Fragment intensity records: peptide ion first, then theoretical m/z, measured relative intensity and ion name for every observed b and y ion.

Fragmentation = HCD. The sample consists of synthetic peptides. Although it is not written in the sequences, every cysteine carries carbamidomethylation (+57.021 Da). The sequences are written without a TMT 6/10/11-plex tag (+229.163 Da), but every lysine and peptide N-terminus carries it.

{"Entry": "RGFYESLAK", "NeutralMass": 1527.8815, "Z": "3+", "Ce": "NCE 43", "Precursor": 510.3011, "mz": [193.6393, 222.1500, 295.6842, 376.2757, 377.2159, 386.2713, 441.7372, 443.2928, 447.3128, 485.2532, 541.7952, 560.3969, 577.3138, 590.3612, 647.4290, 753.4245, 776.4716, 882.4671, 939.5349, 969.4991, 1082.5833], "relInt": [80, 110, 70, 570, 110, 90, 290, 20, 1000, 180, 40, 160, 20, 60, 160, 40, 30, 60, 10, 50, 10], "ann": ["b(1)²⁺", "b(2)²⁺", "b(3)²⁺", "y(1)", "b(4)²⁺", "b(1)", "b(5)²⁺", "b(2)", "y(2)", "b(6)²⁺", "b(7)²⁺", "y(3)", "b(8)²⁺", "b(3)", "y(4)", "b(4)", "y(5)", "b(5)", "y(6)", "b(6)", "b(7)"]}

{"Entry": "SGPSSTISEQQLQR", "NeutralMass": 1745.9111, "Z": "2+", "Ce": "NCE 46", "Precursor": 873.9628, "mz": [175.1190, 303.1775, 317.2022, 374.2237, 416.2616, 471.2765, 544.3202, 558.3085, 645.3405, 672.3787, 746.3882, 801.4213, 859.4723, 888.4534, 946.5043, 1001.5374, 1075.5469, 1102.5851, 1189.6172, 1203.6055, 1276.6492, 1373.7019, 1430.7234, 1572.8066], "relInt": [1000, 200, 780, 530, 150, 50, 100, 340, 490, 280, 750, 60, 240, 130, 160, 70, 110, 30, 40, 30, 30, 30, 30, 20], "ann": ["y(1)", "y(2)", "b(1)", "b(2)", "y(3)", "b(3)", "y(4)", "b(4)", "b(5)", "y(5)", "b(6)", "y(6)", "b(7)", "y(7)", "b(8)", "y(8)", "b(9)", "y(9)", "y(10)", "b(10)", "y(11)", "y(12)", "y(13)", "b(13)"]}

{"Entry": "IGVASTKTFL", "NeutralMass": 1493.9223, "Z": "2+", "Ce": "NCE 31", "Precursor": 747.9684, "mz": [343.2543, 400.2757, 499.3441, 558.3631, 570.3813, 608.8869, 657.4133, 682.4211, 737.4759, 758.4610, 838.5236, 925.5556, 996.5927, 1095.6611, 1152.6826], "relInt": [760, 290, 580, 520, 330, 680, 120, 1000, 140, 80, 140, 330, 520, 130, 800], "ann": ["b(1)", "b(2)", "b(3)", "b(7)²⁺", "b(4)", "b(8)²⁺", "b(5)", "b(9)²⁺", "y(4)", "b(6)", "y(5)", "y(6)", "y(7)", "y(8)", "y(9)"]}

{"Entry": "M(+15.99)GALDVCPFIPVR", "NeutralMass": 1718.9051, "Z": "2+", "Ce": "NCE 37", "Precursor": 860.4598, "mz": [175.1190, 274.1874, 371.2401, 377.2056, 434.2271, 484.3242, 505.2642, 618.3483, 631.3926, 728.4454, 733.3752, 832.4436, 888.4760, 987.5444, 992.4742, 1102.5714, 1215.6554, 1236.5955, 1286.6925, 1343.7140, 1349.6794, 1545.8007], "relInt": [648, 22, 670, 110, 44, 121, 88, 55, 33, 396, 209, 143, 220, 1000, 132, 231, 154, 44, 198, 461, 11, 11], "ann": ["y(1)", "y(2)", "y(3)", "b(1)", "b(2)", "y(4)", "b(3)", "b(4)", "y(5)", "y(6)", "b(5)", "b(6)", "y(7)", "y(8)", "b(7)", "y(9)", "y(10)", "b(9)", "y(11)", "y(12)", "b(10)", "b(12)"]}

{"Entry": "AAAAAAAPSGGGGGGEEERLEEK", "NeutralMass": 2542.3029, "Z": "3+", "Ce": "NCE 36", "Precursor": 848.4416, "mz": [301.2073, 372.2444, 376.2757, 443.2816, 452.2767, 505.3183, 514.3187, 516.7980, 581.3193, 585.3558, 634.3609, 656.3929, 674.3513, 727.4300, 747.4450, 759.8835, 788.3942, 860.4210, 908.9474, 944.4659, 979.9845, 1015.5031, 1020.0032, 1051.0216, 1084.5245, 1086.5402, 1122.0587, 1461.7383, 1816.8875], "relInt": [200, 260, 200, 290, 130, 100, 320, 190, 60, 360, 40, 530, 40, 640, 50, 40, 90, 40, 1000, 350, 300, 400, 60, 210, 100, 260, 240, 40, 160], "ann": ["b(1)", "b(2)", "y(1)", "b(3)", "y(5)²⁺", "y(2)", "b(4)", "y(6)²⁺", "y(7)²⁺", "b(5)", "y(3)", "b(6)", "y(9)²⁺", "b(7)", "y(4)", "y(12)²⁺", "y(13)²⁺", "y(15)²⁺", "y(16)²⁺", "y(17)²⁺", "y(18)²⁺", "y(19)²⁺", "b(21)²⁺", "y(20)²⁺", "b(22)²⁺", "y(21)²⁺", "y(22)²⁺", "y(11)", "y(16)"]}

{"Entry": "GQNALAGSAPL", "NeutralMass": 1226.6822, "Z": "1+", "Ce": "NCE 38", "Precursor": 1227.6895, "mz": [229.1547, 287.1917, 415.2502, 529.2932, 600.3303, 713.4144, 784.4515, 841.4730, 928.5049, 999.5421], "relInt": [110, 130, 290, 620, 1000, 670, 370, 300, 350, 90], "ann": ["y(2)", "b(1)", "b(2)", "b(3)", "b(4)", "b(5)", "b(6)", "b(7)", "b(8)", "b(9)"]}

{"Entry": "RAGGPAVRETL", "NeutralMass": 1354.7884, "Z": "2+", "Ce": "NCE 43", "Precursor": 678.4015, "mz": [132.1019, 233.1496, 334.7057, 370.2242, 386.2713, 419.7585, 457.3084, 497.8090, 514.3299, 518.2933, 562.3303, 612.8541, 617.3617, 668.4041, 739.4412, 785.4516, 838.5096, 842.4730, 899.4945, 970.5316], "relInt": [428, 571, 286, 886, 1000, 600, 86, 800, 114, 171, 314, 314, 114, 114, 571, 171, 400, 86, 314, 686], "ann": ["y(1)", "y(2)", "b(5)²⁺", "b(6)²⁺", "b(1)", "b(7)²⁺", "b(2)", "b(8)²⁺", "b(3)", "y(4)", "b(9)²⁺", "b(10)²⁺", "y(5)", "b(5)", "b(6)", "y(7)", "b(7)", "y(8)", "y(9)", "y(10)"]}

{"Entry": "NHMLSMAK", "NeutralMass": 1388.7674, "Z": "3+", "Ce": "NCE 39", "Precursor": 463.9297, "mz": [241.1397, 306.6599, 344.2131, 363.2019, 376.2757, 406.7180, 447.3128, 481.2720, 578.3533, 612.3126, 665.3854, 725.3966, 778.4694], "relInt": [310, 140, 330, 40, 230, 40, 390, 1000, 120, 110, 240, 10, 50], "ann": ["b(2)²⁺", "b(3)²⁺", "b(1)", "b(4)²⁺", "y(1)", "b(5)²⁺", "y(2)", "b(2)", "y(3)", "b(3)", "y(4)", "b(4)", "y(5)"]}

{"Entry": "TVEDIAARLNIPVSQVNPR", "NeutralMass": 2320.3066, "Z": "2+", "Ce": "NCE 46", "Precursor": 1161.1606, "mz": [175.1190, 272.1717, 331.2179, 386.2146, 430.2863, 485.2831, 559.3289, 613.3416, 656.8748, 674.3558, 700.3737, 787.4399, 824.4863, 854.9934, 858.4770, 896.4948, 929.5141, 946.5211, 1009.5789, 1123.6218, 1236.7059], "relInt": [370, 350, 420, 90, 190, 70, 160, 40, 90, 1000, 80, 270, 90, 40, 240, 240, 100, 60, 40, 40, 40], "ann": ["y(1)", "y(2)", "b(1)", "y(3)", "b(2)", "y(4)", "b(3)", "y(5)", "b(10)²⁺", "b(4)", "y(6)", "b(5)", "y(15)²⁺", "b(14)²⁺", "b(6)", "y(8)", "b(7)", "y(17)²⁺", "y(9)", "y(10)", "y(11)"]}

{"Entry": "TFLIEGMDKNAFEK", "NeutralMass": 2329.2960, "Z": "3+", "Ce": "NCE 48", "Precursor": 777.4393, "mz": [331.2179, 362.2156, 376.2757, 478.2863, 505.3183, 591.3704, 597.8660, 652.3867, 704.4544, 723.4238, 833.4970, 837.4668, 890.5185, 1021.5590, 1136.5859], "relInt": [920, 20, 440, 1000, 170, 660, 40, 140, 150, 100, 100, 60, 50, 30, 50], "ann": ["b(1)", "y(4)²⁺", "y(1)", "b(2)", "y(2)", "b(3)", "y(6)²⁺", "y(3)", "b(4)", "y(4)", "b(5)", "y(5)", "b(6)", "b(7)", "b(8)"]}

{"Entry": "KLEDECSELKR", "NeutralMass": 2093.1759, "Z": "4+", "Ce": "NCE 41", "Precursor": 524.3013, "mz": [175.1190, 294.2177, 323.2341, 350.7597, 387.7554, 415.2810, 431.2714, 472.7945, 511.2867, 537.3158, 575.8080, 617.3311, 633.3215, 640.6954, 660.8471, 697.8428, 725.3684, 754.3848], "relInt": [830, 150, 290, 110, 60, 220, 70, 1000, 230, 490, 550, 230, 140, 350, 160, 150, 320, 200], "ann": ["y(1)", "b(1)²⁺", "y(3)²⁺", "b(2)²⁺", "y(4)²⁺", "b(3)²⁺", "y(5)²⁺", "b(4)²⁺", "y(6)²⁺", "b(5)²⁺", "y(7)²⁺", "b(6)²⁺", "y(8)²⁺", "b(10)³⁺", "b(7)²⁺", "y(9)²⁺", "b(8)²⁺", "y(10)²⁺"]}

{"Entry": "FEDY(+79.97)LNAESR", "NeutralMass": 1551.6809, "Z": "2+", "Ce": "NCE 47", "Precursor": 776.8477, "mz": [175.1190, 262.1510, 377.2386, 391.1936, 462.2307, 506.2812, 524.2108, 576.2736, 621.3082, 689.3577, 864.3378, 932.3873, 977.4219, 1047.4143, 1091.4648], "relInt": [660, 940, 330, 120, 150, 220, 20, 80, 1000, 50, 280, 60, 60, 10, 50], "ann": ["y(1)", "y(2)", "b(1)", "y(3)", "y(4)", "b(2)", "y(8)²⁺", "y(5)", "b(3)", "y(6)", "b(4)", "y(7)", "b(5)", "y(8)", "b(6)"]}

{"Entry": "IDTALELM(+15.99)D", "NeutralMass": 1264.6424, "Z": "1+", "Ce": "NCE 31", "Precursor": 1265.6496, "mz": [281.0802, 343.2543, 394.1642, 458.2812, 559.3289, 630.3660, 636.2909, 743.4501, 872.4927, 985.5767, 1132.6122], "relInt": [30, 180, 30, 390, 220, 560, 20, 560, 1000, 480, 70], "ann": ["y(2)", "b(1)", "y(3)", "b(2)", "b(3)", "b(4)", "y(5)", "b(5)", "b(6)", "b(7)", "b(8)"]}